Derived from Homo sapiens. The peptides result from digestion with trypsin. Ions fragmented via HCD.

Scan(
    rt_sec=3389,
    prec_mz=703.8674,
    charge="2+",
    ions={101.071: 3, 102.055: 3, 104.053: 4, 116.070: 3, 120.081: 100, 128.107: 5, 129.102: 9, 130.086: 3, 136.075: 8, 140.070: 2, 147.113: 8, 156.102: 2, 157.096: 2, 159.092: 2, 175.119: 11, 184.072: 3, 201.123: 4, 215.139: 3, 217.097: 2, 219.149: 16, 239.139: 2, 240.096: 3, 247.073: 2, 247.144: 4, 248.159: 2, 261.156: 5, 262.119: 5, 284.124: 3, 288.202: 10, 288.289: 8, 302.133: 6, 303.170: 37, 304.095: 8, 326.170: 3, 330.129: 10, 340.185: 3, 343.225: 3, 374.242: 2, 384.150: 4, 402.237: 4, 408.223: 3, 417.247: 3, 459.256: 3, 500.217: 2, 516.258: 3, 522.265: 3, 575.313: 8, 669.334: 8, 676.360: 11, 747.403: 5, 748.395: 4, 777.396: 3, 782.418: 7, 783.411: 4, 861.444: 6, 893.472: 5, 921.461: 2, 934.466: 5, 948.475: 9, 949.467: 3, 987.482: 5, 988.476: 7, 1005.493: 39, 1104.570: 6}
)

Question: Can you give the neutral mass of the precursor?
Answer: M = (m/z − 1.00728) × 2 = 1405.720 Da.

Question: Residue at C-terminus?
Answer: The residue is arginine (R).

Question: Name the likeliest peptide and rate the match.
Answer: (ac)-IFVGSNATGTELR
Certainty: 99%

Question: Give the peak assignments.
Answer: 102.055 [immonium E]; 120.081 [immonium F]; 128.107 [a1]; 129.102 [int VG-CO]; 156.102 [b1]; 157.096 [int VG]; 175.119 [y1]; 219.149 [int FV-CO]; 247.144 [int FV]; 288.202 [y2]; 303.170 [b2]; 374.242 [a3]; 402.237 [b3]; 417.247 [y3]; 459.256 [b4]; 575.313 [y5]; 676.360 [y6]; 747.403 [y7]; 861.444 [y8]; 948.475 [y9]; 987.482 [y10-H2O]; 988.476 [y10-NH3]; 1005.493 [y10]; 1104.570 [y11]

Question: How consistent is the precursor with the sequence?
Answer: Against the calculated m/z of 703.8673, the error is +0.1 ppm.

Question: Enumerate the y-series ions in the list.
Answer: y1, y2, y3, y5, y6, y7, y8, y9, y10 and y11.